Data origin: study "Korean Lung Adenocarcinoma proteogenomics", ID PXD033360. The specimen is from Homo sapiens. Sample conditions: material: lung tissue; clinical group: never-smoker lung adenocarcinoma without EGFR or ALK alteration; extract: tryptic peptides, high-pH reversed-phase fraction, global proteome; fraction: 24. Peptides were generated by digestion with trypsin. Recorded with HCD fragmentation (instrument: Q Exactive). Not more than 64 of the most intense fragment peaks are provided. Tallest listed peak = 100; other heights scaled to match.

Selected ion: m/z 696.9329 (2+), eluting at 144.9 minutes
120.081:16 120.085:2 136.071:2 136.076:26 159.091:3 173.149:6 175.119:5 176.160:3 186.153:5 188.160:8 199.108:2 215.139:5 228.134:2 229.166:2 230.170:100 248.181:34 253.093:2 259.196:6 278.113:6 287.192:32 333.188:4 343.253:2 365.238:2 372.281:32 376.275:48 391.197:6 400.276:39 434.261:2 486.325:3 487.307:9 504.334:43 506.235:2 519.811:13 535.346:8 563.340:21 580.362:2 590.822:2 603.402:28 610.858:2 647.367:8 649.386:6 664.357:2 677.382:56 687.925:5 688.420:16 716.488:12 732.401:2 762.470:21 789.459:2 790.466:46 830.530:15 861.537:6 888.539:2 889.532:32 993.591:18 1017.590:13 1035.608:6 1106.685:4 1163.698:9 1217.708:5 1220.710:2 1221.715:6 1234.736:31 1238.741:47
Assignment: [TMT6plex]-GIYNLVQK[TMT6plex] (confidence 0.99)
Modified residues: a TMT 6/10/11-plex tag on the N-terminus and a TMT 6/10/11-plex tag on K8 | Molecular formula: C59[13C]8H111N13[15N]2O16 | Calculated mass: 1391.8542 Da | Mass error: -2.1 ppm | Matched intensity: 72% | Bond coverage: 7 of 7 | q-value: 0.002 | From protein: X-ray repair cross-complementing protein 6 (XRCC6, P12956) | Location: 272-279
Peak assignments:
imm(Y)	136.076
NL internal	228.134
whole tag	230.170
a1	259.196
YN internal	278.113
b1	287.192
a2	372.281
y1	376.275
IYN internal	391.197
b2	400.276
y2-H2O	486.325
y2-NH3	487.307
y2	504.334
a3	535.346
b3	563.340
y3	603.402
a4	649.386
b4	677.382
parent-H2O++	687.925
parent-NH3++	688.420
y4	716.488
a5	762.470
b5	790.466
y5	830.530
a6	861.537
b6	889.532
y6	993.591
b7	1017.590
y7	1106.685